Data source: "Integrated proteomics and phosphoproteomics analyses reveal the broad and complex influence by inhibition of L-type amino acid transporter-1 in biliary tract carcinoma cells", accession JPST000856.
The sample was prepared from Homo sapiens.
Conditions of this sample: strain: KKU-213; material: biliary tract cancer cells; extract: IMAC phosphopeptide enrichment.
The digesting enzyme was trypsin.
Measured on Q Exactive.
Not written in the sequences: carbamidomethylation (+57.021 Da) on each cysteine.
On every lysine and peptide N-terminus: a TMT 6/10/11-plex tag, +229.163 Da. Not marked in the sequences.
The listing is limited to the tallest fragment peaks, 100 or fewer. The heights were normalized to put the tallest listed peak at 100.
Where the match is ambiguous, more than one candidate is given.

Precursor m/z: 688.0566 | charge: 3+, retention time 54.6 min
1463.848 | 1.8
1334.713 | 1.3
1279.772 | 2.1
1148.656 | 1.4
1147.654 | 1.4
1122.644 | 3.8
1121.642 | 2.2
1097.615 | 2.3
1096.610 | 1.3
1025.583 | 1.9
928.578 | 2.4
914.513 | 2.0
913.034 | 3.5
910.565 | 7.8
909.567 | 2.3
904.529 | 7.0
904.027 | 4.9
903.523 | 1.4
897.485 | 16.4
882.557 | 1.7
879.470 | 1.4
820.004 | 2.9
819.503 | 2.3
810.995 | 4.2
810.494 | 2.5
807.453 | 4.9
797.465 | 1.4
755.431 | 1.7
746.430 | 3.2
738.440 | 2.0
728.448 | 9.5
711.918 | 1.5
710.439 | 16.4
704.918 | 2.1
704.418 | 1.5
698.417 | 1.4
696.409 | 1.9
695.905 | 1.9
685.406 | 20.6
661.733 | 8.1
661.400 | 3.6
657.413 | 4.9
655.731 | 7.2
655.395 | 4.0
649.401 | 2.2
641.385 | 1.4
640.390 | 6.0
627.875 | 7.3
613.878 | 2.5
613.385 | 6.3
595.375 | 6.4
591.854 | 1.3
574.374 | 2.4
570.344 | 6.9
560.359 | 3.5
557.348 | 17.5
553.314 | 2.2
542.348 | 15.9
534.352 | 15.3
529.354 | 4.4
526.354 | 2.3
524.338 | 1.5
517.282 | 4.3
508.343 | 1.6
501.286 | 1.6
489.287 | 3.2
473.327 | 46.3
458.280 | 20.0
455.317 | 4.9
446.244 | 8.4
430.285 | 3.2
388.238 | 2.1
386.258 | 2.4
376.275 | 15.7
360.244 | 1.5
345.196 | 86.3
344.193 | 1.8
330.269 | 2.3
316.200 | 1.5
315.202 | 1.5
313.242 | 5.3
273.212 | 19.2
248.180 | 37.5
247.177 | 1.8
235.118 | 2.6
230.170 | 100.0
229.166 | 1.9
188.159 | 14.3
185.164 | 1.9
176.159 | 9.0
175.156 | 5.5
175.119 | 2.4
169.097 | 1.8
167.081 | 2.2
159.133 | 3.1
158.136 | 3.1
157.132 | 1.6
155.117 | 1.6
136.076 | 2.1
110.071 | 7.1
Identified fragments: y1+ 376.275, y2+ 473.327, b1+ 345.196, b2+ 458.280, b3+ 557.348, b4+ 685.406, b6+ 897.485, b7++ 627.875, b9++ 711.918, y2-H2O+ 455.317, y3-H3PO4+ 542.348, y4-H3PO4+ 613.385, y5-H3PO4+ 710.439, y6-H2O+ 1147.654, y6-H3PO4++ 534.352, y8-H3PO4+ 1279.772, y8-H3PO4++ 640.390, y9-H3PO4++ 704.418, y11-H3PO4++ 810.494, b6-H2O+ 879.470, b10-H3PO4++ 746.430, a2+ 430.285, a3+ 529.354, a4+ 657.413, parent-H3PO4+++ 655.395, int(PA) 169.097, int(KPA) 526.354, int(PDK) 570.344, tag ion 230.170, parent-H3PO4+++ isotope 655.731, y9-H3PO4++ isotope 704.918, y11-H3PO4++ isotope 810.995, y6-H2O+ isotope 1148.656
Proposed peptide: DLVQPDKPAS[+79.9663]PK
How sure: 0.99
Also possible: nothing close
Chemical formula: C81[13C]12H156N18[15N]3O28P | Intensity explained: 63% | Bonds covered: 9 of 11 | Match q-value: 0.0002 | Protein match: Zinc finger CCCH domain-containing protein 14 (ZC3H14, Q6PJT7) | Protein's organism: Homo sapiens